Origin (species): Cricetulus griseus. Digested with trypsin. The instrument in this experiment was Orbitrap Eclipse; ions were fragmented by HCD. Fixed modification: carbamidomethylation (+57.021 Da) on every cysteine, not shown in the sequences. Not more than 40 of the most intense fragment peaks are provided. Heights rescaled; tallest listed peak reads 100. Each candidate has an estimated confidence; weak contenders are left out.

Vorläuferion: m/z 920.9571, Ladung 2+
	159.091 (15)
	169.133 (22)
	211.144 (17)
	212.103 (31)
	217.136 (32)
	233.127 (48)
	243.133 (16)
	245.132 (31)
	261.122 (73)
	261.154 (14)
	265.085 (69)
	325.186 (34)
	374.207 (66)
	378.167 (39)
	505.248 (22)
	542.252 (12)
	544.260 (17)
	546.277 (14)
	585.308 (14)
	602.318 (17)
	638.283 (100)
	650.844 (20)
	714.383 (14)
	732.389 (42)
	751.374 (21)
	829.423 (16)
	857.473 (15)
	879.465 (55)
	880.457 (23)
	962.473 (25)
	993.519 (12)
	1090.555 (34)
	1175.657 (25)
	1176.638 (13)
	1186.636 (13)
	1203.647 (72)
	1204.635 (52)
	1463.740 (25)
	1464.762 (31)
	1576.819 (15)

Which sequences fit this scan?
FKLDLDFPNLPYLMD, 99%

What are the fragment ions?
[(211.144, "LP internal"), (212.103, "PN internal"), (217.136, "LM-CO internal"), (233.127, "PY-CO internal"), (245.132, "LM internal"), (261.122, "PY internal"), (265.085, "y2"), (325.186, "PNL internal"), (374.207, "LPY internal"), (378.167, "y3"), (505.248, "PYLM internal"), (602.318, "b10^2+"), (638.283, "y5"), (650.844, "b11^2+"), (714.383, "b6-H2O"), (732.389, "b6"), (751.374, "y6"), (879.465, "b7"), (962.473, "y8"), (1090.555, "b9"), (1186.636, "b10-NH3"), (1203.647, "b10"), (1463.740, "b12"), (1576.819, "b13")]

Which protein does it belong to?
Glutathione S-transferase (H671_1g2859, A0A061IJD0), residues 57 to 71; it is shared, with other genes numbering 1.